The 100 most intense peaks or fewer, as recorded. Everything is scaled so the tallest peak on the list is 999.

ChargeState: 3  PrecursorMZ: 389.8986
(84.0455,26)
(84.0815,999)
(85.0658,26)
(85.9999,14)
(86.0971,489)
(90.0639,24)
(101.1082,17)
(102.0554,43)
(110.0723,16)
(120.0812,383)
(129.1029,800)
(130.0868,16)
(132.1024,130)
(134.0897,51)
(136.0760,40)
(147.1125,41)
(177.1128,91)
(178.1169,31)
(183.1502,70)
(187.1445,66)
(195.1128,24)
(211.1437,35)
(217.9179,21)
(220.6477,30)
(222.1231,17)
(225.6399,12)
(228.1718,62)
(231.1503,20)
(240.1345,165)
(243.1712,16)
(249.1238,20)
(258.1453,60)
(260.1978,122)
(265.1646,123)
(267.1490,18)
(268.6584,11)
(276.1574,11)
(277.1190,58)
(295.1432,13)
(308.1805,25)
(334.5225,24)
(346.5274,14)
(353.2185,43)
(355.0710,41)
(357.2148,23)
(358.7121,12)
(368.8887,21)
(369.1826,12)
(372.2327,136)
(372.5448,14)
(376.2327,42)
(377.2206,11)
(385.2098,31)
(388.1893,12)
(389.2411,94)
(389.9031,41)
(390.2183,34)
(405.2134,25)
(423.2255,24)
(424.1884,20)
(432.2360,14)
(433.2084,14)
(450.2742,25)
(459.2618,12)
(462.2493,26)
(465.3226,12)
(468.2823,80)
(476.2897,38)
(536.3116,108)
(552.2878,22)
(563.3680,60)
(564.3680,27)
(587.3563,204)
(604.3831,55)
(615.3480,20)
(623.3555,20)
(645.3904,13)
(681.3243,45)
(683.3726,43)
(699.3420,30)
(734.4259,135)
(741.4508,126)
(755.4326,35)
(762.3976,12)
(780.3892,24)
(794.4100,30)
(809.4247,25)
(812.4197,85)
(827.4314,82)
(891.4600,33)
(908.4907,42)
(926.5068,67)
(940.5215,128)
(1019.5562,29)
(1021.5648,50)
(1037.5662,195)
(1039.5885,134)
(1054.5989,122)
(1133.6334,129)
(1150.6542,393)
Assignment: KVKEFFEKL (firm)
Mods: none
Theoretical neutral mass: 1166.6699 Da
Precursor mass error: +3.4 ppm
Explained intensity: 43%
Measured neutral mass: 1166.674 Da
Stretches of unproven order: F6-E7
Fragment ions:
y1	132.10
y2	260.20
y4	536.31
y4²⁺	268.66
y5	683.37
y6	812.42
y7	940.52
y8	1039.59
b2	228.17
b7	908.49
y2-NH3	243.17
y6-H2O	794.41
y7-NH3²⁺	462.25
y8-H2O	1021.56
b2-NH3	211.14
b4-NH3	468.28
b5-NH3	615.35
b5-NH3²⁺	308.18
b7-NH3	891.46
b8-NH3	1019.56
a1	101.11
int VKE	357.21
int KEF	405.21
int EFF	424.19
int KEFF	552.29
E-H2O immonium	84.05
K-NH3 immonium	84.08
L/I immonium	86.10
E immonium	102.06
F immonium	120.08

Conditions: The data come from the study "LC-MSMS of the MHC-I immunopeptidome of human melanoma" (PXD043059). The analysed material came from Homo sapiens. Sample conditions: extract: MHC class I immunoprecipitated peptides. The peptides went into the measurement without being digested by a protease. Spectrometer: orbitrap.